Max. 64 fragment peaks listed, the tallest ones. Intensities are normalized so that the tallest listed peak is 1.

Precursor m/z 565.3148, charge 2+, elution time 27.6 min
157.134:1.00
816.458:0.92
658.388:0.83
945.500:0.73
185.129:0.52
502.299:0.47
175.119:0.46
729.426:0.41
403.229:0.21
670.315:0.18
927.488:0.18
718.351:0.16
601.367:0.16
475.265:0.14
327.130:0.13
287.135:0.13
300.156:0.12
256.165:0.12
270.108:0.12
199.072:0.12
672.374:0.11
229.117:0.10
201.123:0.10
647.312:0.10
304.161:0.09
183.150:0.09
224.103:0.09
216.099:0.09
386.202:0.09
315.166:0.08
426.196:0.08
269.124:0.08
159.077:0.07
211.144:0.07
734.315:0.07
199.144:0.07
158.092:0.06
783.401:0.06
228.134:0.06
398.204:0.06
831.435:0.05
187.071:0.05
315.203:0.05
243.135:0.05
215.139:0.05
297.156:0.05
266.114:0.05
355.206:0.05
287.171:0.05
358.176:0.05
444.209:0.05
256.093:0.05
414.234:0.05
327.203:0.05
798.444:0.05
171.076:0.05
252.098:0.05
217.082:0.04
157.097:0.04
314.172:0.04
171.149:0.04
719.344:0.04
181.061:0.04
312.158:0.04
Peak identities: 157.097 = int GV; 157.134 = a2; 158.092 = y1-17; 159.077 = int SA; 171.149 = int VV-28; 175.119 = y1; 185.129 = b2; 199.072 = int ES-18; 199.144 = int VV; 201.123 = int VE-28; 215.139 = int LE-28; 216.099 = int SAG; 217.082 = int ES; 228.134 = int AGV; 229.117 = int VE; 243.135 = int LE; 256.165 = int GVV; 287.135 = y2-17; 304.161 = y2; 314.172 = b3; 315.166 = int SAGV; 327.203 = int AGVV; 386.202 = y3-17; 403.229 = y3; 502.299 = y4; 601.367 = y5; 658.388 = y6; 729.426 = y7; 798.444 = y8-18; 816.458 = y8; 927.488 = y9-18; 945.500 = y9
Sequences that fit:
  ALESAGVVVER	almost certain
Precursor mass error: +1.0 ppm
Share of listed intensity explained: 75%
Source protein: Succinate--CoA ligase [ADP-forming] subunit alpha, mitochondrial (MMYC01_204412, A0A175W4X3)
Residues whose order the peaks leave open: A1-L2
Another precursor seems to contribute: ALDIAGDAGATR, charge 2, m/z 565.79; its peaks: 300.156 = b3; 475.265 = y5; 647.312 = y7; 718.351 = y8; 831.435 = y9

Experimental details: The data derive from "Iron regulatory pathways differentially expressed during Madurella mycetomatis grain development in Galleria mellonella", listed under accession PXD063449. Organism(s): Madurella mycetomatis. Conditions of this sample: strain: MM55; material: mycelia; treatment: iron limitation; time: 7 days; medium: iron-deplete yeast nitrogen base with glucose and glutamine, pH 6.5; extract: SDS lysate, FASP tryptic digest. The proteins were cleaved with trypsin. Mass spectrometer Q Exactive, fragmentation HCD.